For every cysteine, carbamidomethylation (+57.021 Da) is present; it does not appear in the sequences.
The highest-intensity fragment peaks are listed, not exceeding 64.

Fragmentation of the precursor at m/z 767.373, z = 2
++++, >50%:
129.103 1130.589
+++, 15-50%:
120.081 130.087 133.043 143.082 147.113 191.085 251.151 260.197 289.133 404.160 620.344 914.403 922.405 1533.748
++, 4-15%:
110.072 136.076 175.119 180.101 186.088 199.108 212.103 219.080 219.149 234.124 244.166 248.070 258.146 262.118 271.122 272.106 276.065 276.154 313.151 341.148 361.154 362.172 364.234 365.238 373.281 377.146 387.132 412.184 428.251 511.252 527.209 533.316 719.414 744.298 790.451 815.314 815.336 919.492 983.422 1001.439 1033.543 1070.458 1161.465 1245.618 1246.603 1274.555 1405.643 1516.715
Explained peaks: 129.103 -> y1-H2O, 130.087 -> y1-NH3, 133.043 -> C(cam) immonium, 147.113 -> y1, 212.103 -> internal-PN, 248.070 -> internal-SC, 258.146 -> internal-AVS, 260.197 -> y2, 271.122 -> b2-H2O, 272.106 -> b2-NH3, 276.065 -> internal-CD, 289.133 -> b2, 341.148 -> internal-PNE, 361.154 -> internal-SCL, 373.281 -> y3, 387.132 -> b3-NH3, 404.160 -> b3, 412.184 -> internal-PNEA, 511.252 -> internal-PNEAV, 533.316 -> y4, 620.344 -> y5, 719.414 -> y6, 744.298 -> b6, 790.451 -> y7, 815.336 -> b7, 914.403 -> b8, 919.492 -> y8, 983.422 -> b9-H2O, 1001.439 -> b9, 1033.543 -> y9, 1130.589 -> y10, 1161.465 -> b10, 1245.618 -> y11, 1274.555 -> b11, 1405.643 -> y12, 1533.748 -> p
Call: KCDPNEAVSCLLK
Probability correct: 99%
Close rivals: -
Modified residues: only the fixed ones; Calculated monoisotopic mass: 1532.7327 Da; Share of listed intensity explained: 70%; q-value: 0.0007; Residues whose order the peaks leave open: none

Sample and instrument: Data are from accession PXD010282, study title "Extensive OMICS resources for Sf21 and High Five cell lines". The study covers Spodoptera frugiperda and Trichoplusia ni. Sample conditions: strain: Sf21; material: cells; extract: tryptic peptides, high pH reversed-phase prefractionated; method: MaxQuant Andromeda peak list, HCD FTMS. The enzyme used for digestion was trypsin. These are deconvoluted peaks, so an ion of higher charge, the precursor included, can appear at its 1+ m/z.